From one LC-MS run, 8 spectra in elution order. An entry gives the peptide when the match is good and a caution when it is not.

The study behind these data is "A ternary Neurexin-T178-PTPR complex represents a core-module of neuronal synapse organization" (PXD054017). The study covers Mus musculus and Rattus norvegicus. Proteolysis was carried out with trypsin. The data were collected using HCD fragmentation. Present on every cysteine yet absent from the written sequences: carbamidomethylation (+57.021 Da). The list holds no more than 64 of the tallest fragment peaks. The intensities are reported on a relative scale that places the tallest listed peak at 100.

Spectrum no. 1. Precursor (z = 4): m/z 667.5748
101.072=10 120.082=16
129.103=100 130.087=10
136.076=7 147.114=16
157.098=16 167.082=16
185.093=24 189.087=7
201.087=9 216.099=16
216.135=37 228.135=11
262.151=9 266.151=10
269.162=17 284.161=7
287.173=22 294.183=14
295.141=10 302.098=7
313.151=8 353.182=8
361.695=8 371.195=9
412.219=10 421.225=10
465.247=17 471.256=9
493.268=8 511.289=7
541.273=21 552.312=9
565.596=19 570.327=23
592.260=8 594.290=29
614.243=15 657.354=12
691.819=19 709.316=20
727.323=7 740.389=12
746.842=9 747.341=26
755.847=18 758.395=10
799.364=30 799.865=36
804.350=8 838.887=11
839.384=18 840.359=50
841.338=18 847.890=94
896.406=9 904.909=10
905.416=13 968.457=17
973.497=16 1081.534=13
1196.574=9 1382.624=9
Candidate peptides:
- SKAPSVSTTNPSQGEDLKMDEGNFK, probability 99%
PTMs: none
Bonds covered: 19 of 24
Fragment assignments: 101.07 is imm. Q, 120.08 is imm. F, 129.10 is y1-H2O, 130.09 is y1-NH3, 147.11 is y1, 157.10 is int(PS-CO), 167.08 is int(PS-H2O), 185.09 is int(PS), 189.09 is int(ST), 216.10 is int(TN), 216.14 is b2, 266.15 is int(PSV-H2O), 269.16 is b3-H2O, 284.16 is int(PSV), 287.17 is b3, 294.18 is y2, 295.14 is int(TNP-H2O), 302.10 is int(GED), 313.15 is int(TNP), 371.20 is b8-NH3++, 421.23 is b9-H2O++, 465.25 is y4, 471.26 is b5, 541.27 is y9++, 552.31 is b6-H2O, 565.60 is y15+++, 570.33 is b6, 594.29 is y5, 614.24 is int(PSQGED), 657.35 is b7, 691.82 is y12++, 709.32 is y6, 740.39 is b8-H2O, 746.84 is y13-H2O++, 747.34 is y13-NH3++, 755.85 is y13++, 799.36 is y14++, 799.87 is y14++ 13C, 838.89 is y15-H2O++, 839.38 is y15-NH3++, 840.36 is y7, 847.89 is y15++, 896.41 is y16-NH3++, 904.91 is y16++, 905.42 is y16++ 13C, 968.46 is y8, 973.50 is b10, 1081.53 is y9, 1196.57 is y10, 1382.62 is y12

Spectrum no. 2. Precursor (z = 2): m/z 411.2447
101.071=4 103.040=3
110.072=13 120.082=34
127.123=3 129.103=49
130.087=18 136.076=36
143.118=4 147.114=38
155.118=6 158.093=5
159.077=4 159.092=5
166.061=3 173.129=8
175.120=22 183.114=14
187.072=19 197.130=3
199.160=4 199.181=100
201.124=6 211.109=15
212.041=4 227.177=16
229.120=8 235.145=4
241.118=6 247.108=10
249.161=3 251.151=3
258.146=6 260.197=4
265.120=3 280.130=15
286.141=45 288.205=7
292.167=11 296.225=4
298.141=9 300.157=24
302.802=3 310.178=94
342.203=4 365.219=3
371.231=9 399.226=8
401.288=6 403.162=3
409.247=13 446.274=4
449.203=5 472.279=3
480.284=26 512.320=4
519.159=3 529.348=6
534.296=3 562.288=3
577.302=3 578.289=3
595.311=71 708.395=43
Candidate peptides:
- LLDAVYK, probability 50%
- ILDAVYK, probability 50%
Fragment assignments (best match): 129.10 is y1-H2O, 130.09 is y1-NH3, 136.08 is imm. Y, 147.11 is y1, 159.08 is int(DA-CO), 187.07 is int(DA), 199.18 is a2, 201.12 is int(LD-CO), 227.18 is b2, 229.12 is int(LD), 286.14 is int(DAV), 292.17 is y2-H2O, 300.16 is int(LDA), 310.18 is y2, 342.20 is b3, 399.23 is int(LDAV), 409.25 is y3, 449.20 is int(DAVY), 480.28 is y4, 577.30 is y5-H2O, 578.29 is y5-NH3, 595.31 is y5, 708.40 is y6

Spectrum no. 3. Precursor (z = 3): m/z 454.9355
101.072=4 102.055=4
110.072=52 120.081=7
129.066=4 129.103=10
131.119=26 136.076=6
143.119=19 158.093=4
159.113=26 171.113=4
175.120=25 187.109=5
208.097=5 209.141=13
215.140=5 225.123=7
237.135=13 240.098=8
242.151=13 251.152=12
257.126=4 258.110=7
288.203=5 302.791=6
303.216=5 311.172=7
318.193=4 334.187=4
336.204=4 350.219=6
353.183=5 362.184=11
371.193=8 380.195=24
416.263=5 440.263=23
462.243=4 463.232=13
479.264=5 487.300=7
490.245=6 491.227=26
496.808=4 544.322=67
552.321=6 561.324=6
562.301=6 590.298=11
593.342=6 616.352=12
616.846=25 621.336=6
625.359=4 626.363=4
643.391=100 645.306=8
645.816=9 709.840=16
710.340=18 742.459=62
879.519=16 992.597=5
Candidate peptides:
- LQELHVVGAQLR, probability 99%
PTMs: none
Bonds covered: 11 of 11
Fragment assignments: 101.07 is imm. Q, 102.06 is imm. E, 110.07 is imm. H, 129.07 is int(GA), 158.09 is y1-NH3, 175.12 is y1, 209.14 is int(HV-CO), 225.12 is b2-NH3, 237.14 is int(HV), 240.10 is int(QE-H2O), 242.15 is b2, 251.15 is int(LH), 257.13 is int(GAQ), 258.11 is int(QE), 288.20 is y2, 311.17 is b5++, 336.20 is int(HVV), 350.22 is int(LHV), 353.18 is b3-H2O, 362.18 is int(ELH-H2O), 371.19 is b3, 380.20 is int(ELH), 416.26 is y3, 440.26 is y8++, 479.26 is int(ELHV), 487.30 is y4, 496.81 is y9++, 544.32 is y5, 552.32 is y10-H2O++, 561.32 is y10++, 593.34 is a5, 616.35 is y11-H2O++, 616.85 is y11-NH3++, 621.34 is b5, 625.36 is y11++, 626.36 is y6-NH3, 643.39 is y6, 742.46 is y7, 879.52 is y8, 992.60 is y9

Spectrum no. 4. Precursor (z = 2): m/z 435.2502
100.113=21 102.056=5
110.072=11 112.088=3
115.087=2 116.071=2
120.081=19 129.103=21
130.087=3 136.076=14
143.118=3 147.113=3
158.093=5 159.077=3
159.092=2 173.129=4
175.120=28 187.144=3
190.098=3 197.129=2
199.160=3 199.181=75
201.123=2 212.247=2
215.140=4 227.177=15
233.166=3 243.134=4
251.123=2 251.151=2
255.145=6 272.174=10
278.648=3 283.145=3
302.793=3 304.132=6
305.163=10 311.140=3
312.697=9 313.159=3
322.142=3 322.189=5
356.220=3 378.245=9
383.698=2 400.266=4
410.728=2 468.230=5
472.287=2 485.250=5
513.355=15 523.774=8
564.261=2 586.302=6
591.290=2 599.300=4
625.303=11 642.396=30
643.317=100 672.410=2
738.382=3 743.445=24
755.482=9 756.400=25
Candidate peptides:
- LLGTYFR, probability 99%
PTMs: none
Bonds covered: 6 of 6
Fragment assignments: 112.09 is imm. R-NH3, 120.08 is imm. F, 136.08 is imm. Y, 158.09 is y1-NH3, 159.08 is int(GT), 175.12 is y1, 199.18 is a2, 227.18 is b2, 283.15 is int(YF-CO), 304.13 is int(GTY-H2O), 305.16 is y2-NH3, 311.14 is int(YF), 313.16 is y5-H2O++, 322.14 is int(GTY), 322.19 is y2, 468.23 is y3-NH3, 485.25 is y3, 586.30 is y4, 643.32 is y5, 756.40 is y6

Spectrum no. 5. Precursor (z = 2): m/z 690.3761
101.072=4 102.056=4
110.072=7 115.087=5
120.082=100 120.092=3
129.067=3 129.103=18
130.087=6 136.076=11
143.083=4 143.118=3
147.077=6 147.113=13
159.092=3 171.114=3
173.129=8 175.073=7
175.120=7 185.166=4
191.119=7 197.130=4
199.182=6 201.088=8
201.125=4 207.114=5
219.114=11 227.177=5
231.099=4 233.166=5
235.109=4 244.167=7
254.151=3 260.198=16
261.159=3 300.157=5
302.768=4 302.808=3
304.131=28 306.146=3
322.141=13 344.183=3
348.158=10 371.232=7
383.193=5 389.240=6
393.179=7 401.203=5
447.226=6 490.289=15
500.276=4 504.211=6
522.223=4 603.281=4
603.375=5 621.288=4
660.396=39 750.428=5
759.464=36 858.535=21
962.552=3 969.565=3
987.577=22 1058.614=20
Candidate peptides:
- SSFAEVVGLTELK, probability 99%
PTMs: none
Bonds covered: 11 of 12
Fragment assignments: 102.06 is imm. E, 120.08 is imm. F, 129.10 is y1-H2O, 130.09 is y1-NH3, 143.12 is int(GL-CO), 147.08 is a2, 147.11 is y1, 171.11 is int(GL), 175.07 is b2, 191.12 is int(FA-CO), 201.09 is int(AE), 207.11 is int(SF-CO), 219.11 is int(FA), 231.10 is int(TE), 235.11 is int(SF), 260.20 is y2, 300.16 is int(AEV), 304.13 is b3-H2O, 306.15 is int(SFA), 322.14 is b3, 344.18 is int(LTE), 348.16 is int(FAE), 371.23 is y3-H2O, 389.24 is y3, 393.18 is b4, 401.20 is int(GLTE), 447.23 is int(FAEV), 490.29 is y4, 504.21 is b5-H2O, 522.22 is b5, 603.28 is b6-H2O, 603.38 is y5, 621.29 is b6, 660.40 is y6, 759.46 is y7, 858.54 is y8, 969.57 is y9-H2O, 987.58 is y9, 1058.61 is y10

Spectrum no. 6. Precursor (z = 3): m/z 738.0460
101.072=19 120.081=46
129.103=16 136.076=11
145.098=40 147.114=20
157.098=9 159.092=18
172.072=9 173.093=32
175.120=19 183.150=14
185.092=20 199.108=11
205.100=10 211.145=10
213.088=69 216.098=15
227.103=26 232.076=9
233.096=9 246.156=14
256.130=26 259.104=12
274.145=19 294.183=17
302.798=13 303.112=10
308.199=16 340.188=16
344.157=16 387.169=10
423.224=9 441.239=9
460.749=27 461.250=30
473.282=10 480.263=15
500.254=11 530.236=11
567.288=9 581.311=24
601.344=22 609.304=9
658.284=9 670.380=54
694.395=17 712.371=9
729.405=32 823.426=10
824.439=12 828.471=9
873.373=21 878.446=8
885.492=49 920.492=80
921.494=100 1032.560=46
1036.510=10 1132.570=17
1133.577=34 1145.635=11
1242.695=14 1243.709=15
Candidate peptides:
- SQQWEDVPPIFGVQQQVAR, probability 99%
PTMs: none
Bonds covered: 14 of 18
Fragment assignments: 101.07 is imm. Q, 120.08 is imm. F, 159.09 is imm. W, 175.12 is y1, 216.10 is b2, 246.16 is y2, 308.20 is int(PPI), 344.16 is b3, 473.28 is y4, 530.24 is b4, 601.34 is y5, 670.38 is y12++, 712.37 is y6-NH3, 729.41 is y6, 828.47 is y7, 873.37 is b7, 885.49 is y8, 1032.56 is y9, 1145.64 is y10, 1242.70 is y11, 1243.71 is y11 13C
Probable co-eluting peptide: TATMLCAASGNPDPEITWFK [z=3] - 147.11 is y1, 173.09 is b2, 294.18 is y2, 480.26 is y3, 581.31 is y4, 694.40 is y5, 920.49 is y7, 1132.57 is y9

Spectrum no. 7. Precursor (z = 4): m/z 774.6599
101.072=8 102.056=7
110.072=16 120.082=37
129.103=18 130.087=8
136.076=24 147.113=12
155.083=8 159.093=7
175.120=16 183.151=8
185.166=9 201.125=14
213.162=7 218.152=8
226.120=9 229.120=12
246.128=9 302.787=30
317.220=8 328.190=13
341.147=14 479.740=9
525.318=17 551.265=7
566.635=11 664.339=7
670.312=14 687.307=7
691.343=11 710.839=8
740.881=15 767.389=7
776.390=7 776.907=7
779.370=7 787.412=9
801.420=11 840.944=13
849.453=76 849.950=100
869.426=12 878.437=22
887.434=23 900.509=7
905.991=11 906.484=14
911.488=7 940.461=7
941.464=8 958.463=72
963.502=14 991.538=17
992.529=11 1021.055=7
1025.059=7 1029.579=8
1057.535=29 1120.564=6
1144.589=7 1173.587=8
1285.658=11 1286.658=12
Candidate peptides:
- SVTHFDSLAVIDIPGADTLDKLFDHAVAK, probability 99%
PTMs: none
Bonds covered: 14 of 28
Fragment assignments: 110.07 is imm. H, 120.08 is imm. F, 129.10 is y1-H2O, 130.09 is y1-NH3, 147.11 is y1, 155.08 is int(PG), 185.17 is int(VI-CO), 201.13 is y2-NH3, 213.16 is int(VI), 218.15 is y2, 226.12 is int(PGA), 229.12 is int(ID), 317.22 is y3, 328.19 is int(VID), 341.15 is int(PGAD), 479.74 is b9++, 525.32 is y5, 566.64 is y16+++, 687.31 is b6, 776.91 is b15++, 787.41 is y7, 840.94 is y16-NH3++, 849.45 is y16++, 849.95 is y16++ 13C, 869.43 is b8-H2O, 887.43 is b8, 900.51 is y8, 905.99 is y17++, 940.46 is b9-H2O, 958.46 is b9, 963.50 is y18++, 1057.54 is b10, 1285.66 is b12, 1286.66 is b12 13C

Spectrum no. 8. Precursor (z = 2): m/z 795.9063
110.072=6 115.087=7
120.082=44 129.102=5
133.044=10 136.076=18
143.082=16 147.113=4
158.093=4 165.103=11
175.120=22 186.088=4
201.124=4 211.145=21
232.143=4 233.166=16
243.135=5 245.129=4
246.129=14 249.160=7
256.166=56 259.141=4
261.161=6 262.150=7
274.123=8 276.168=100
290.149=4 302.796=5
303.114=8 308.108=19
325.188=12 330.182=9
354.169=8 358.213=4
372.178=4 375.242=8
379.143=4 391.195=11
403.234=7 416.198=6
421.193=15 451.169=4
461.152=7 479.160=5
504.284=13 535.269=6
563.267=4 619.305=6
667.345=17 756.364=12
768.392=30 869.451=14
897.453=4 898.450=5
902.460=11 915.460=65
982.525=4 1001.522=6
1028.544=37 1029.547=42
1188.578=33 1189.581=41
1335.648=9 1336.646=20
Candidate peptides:
- AALFCIFTYLDTR, probability 99%
PTMs: only the fixed ones
Bonds covered: 11 of 12
Fragment assignments: 115.09 is a2, 120.08 is imm. F, 133.04 is imm. C(cam), 136.08 is imm. Y, 143.08 is b2, 158.09 is y1-NH3, 175.12 is y1, 233.17 is int(LF-CO), 246.13 is int(CI-CO), 256.17 is b3, 259.14 is y2-NH3, 261.16 is int(LF), 274.12 is int(CI), 276.17 is y2, 308.11 is int(FC), 375.24 is a4, 391.20 is y3, 403.23 is b4, 421.19 is int(LFC), 504.28 is y4, 535.27 is a5, 563.27 is b5, 667.35 is y5, 768.39 is y6, 897.45 is y7-H2O, 915.46 is y7, 1028.54 is y8, 1029.55 is y8 13C, 1188.58 is y9, 1189.58 is y9 13C, 1335.65 is y10